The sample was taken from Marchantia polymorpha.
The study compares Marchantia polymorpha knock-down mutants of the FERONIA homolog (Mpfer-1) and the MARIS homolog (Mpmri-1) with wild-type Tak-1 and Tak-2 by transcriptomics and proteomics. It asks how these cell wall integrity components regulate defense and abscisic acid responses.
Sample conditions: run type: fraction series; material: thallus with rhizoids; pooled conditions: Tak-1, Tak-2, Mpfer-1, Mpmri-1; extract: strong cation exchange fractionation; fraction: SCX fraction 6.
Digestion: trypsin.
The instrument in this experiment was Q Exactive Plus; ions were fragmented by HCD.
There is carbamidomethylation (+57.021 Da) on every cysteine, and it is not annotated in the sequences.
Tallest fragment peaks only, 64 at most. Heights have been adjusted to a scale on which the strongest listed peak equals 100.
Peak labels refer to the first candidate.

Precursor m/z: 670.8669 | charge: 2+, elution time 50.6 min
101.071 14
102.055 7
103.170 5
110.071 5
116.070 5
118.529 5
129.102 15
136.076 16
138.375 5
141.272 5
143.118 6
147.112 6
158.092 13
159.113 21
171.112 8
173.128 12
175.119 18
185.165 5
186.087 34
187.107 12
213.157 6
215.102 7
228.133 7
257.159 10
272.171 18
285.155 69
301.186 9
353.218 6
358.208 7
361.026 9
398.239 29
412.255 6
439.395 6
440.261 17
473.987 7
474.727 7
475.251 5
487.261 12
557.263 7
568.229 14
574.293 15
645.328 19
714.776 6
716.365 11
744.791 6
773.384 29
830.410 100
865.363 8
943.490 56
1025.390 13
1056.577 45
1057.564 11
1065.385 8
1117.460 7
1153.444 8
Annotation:
ion	m/z
y1 +R	175.12
y4 +PNT	487.26
y5 +S	574.29
y6 +A	645.33
y7 +A	716.37
y8 +G	773.38
y9 +G	830.41
y10 +L	943.49
y11 +L	1056.58
b2 +NA	186.09
b3 +V	285.16
b4 +L	398.24
y5-NH3	557.26
a2	158.09
a3	257.16
internal-AV-CO	143.12
internal-AV	171.11
internal-VL-CO	185.17
internal-VL	213.16
internal-LGG	228.13
Shortlist:
- NAVLLGGAASPNTR | 99%
Mods: none
Chemical formula: C56H97N19O19
Calculated mass: 1339.7208 Da
Precursor error: -1.2 ppm
Explained intensity: 61%